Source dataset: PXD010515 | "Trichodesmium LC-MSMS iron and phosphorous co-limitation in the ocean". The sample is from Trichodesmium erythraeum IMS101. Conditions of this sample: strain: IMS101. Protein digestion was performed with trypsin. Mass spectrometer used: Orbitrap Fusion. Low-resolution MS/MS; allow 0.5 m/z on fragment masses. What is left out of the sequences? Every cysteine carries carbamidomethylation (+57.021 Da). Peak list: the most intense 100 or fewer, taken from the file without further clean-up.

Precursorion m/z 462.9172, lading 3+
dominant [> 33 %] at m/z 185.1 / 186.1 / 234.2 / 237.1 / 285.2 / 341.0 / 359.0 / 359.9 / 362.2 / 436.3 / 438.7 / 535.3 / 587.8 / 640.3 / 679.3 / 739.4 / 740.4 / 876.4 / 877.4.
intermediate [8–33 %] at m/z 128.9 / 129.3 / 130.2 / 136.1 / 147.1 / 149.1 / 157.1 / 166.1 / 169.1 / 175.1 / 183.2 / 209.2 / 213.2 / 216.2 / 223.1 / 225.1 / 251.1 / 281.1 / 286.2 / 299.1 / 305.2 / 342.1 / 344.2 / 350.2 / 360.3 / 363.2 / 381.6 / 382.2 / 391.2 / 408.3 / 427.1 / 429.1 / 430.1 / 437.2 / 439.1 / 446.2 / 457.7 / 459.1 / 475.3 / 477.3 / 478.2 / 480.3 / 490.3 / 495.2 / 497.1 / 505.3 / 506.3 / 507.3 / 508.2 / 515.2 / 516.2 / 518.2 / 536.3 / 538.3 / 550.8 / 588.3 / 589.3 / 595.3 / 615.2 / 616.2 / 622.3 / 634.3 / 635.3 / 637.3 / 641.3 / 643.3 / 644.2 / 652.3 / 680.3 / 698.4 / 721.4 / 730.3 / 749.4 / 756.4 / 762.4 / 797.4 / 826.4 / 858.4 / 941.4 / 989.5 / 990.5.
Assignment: IVGQIHVYDGASK
How sure: 99%
Modified residues: none
Elemental formula: C62H99N17O19
Calculated monoisotopic mass: 1385.7303 Da
Explained intensity: 36%
Backbone bonds with an ion: 11 of 12
From protein: Cob(I)yrinic acid a,c-diamide adenosyltransferase (Tery_4685, Q10VS5)
Location: 18-30
Species: Trichodesmium erythraeum
Measured neutral mass: 1385.730 Da
Assignments:
147.1 y1
234.2 y2
305.2 y3
362.2 y4
477.3 y5
640.3 y6
739.4 y7
876.4 y8
438.7 y8^2
989.5 y9
495.2 y9^2
587.8 y11^2
637.3 y12^2
213.2 b2
216.2 y2-18
344.2 y4-18
185.1 a2
136.1 Y immonium
641.3 y6 iso1
740.4 y7 iso1
877.4 y8 iso1
990.5 y9 iso1